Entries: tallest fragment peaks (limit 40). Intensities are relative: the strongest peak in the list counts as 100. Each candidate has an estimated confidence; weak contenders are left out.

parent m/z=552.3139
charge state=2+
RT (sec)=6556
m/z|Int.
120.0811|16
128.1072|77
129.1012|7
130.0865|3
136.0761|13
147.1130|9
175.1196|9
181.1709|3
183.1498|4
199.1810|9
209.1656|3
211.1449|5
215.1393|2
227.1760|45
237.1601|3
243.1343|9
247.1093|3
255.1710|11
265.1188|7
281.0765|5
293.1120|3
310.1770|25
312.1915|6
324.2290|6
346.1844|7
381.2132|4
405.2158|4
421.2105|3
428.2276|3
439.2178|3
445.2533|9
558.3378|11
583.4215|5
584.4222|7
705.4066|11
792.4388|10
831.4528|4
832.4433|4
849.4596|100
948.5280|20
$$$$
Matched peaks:
- imm. F, 120.08
- a(1), 128.11
- y(1), 175.12
- a(2), 227.18
- b(2)-H2O, 237.16
- b(2), 255.17
- b(3), 312.19
- y(3), 346.18
- b(4)-H2O, 381.21
- int. GSFL, 405.22
- y(4)-NH3, 428.23
- y(4), 445.25
- y(5), 558.34
- y(6), 705.41
- y(7), 792.44
- y(8)-H2O, 831.45
- y(8), 849.46
- y(9), 948.53
Best candidate: [Acetyl]-IVGSFLVGNR (likely)

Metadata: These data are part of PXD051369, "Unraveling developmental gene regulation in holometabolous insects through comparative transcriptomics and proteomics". In terms of species, the sample is from Bombyx mori. Recorded for this sample: material: whole animal; time: pupa, day 3 post-pupation; stage: pupa. Digestion enzyme: trypsin. Acquisition: HCD on Orbitrap Exploris 480.